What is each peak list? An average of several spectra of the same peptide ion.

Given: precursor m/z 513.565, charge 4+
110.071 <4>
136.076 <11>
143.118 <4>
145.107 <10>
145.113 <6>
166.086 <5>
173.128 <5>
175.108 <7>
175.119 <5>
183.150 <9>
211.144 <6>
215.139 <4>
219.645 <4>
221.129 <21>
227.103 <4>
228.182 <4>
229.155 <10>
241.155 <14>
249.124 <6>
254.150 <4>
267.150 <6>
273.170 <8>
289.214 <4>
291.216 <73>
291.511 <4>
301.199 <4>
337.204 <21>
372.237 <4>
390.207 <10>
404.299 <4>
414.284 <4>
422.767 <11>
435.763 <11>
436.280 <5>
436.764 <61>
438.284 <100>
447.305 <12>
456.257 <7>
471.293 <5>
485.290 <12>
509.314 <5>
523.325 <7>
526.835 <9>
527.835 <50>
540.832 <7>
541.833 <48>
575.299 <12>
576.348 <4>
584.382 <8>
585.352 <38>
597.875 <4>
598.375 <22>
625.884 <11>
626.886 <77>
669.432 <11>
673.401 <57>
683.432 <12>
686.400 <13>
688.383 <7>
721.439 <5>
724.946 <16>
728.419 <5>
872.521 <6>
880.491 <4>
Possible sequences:
  [+144.1021]-QVNNK[+144.1021]PILGLTFFK[+144.1021] (99%)
PTMs: an iTRAQ 4-plex tag on the N-terminus, an iTRAQ 4-plex tag on K5 and an iTRAQ 4-plex tag on K14 | Elemental formula: C89[13C]9H159N22[15N]3O22 | Theoretical neutral mass: 2050.2305 Da | Explained intensity: 59% | Bond coverage: 11 of 13 | Source protein: Plasmepsin V (PMV, Q8I6Z5)
Peak labels: 145.107 (whole tag), 183.150 (internal PI-CO), 211.144 (internal PI), 215.139 (internal LT), 219.645 (y2++), 221.129 (internal TF-CO), 249.124 (internal TF), 273.170 (b1), 291.216 (y1), 372.237 (b2), 436.764 (b5++), 438.284 (y2), 485.290 (b6++), 509.314 (precursor-NH3++++), 541.833 (b7++), 585.352 (y3), 598.375 (b8++), 626.886 (b9++), 683.432 (b10++), 686.400 (y4), 724.946 (b11-H2O++), 872.521 (b5)

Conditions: Species of origin: Plasmodium falciparum. The peptide ions were fragmented by HCD.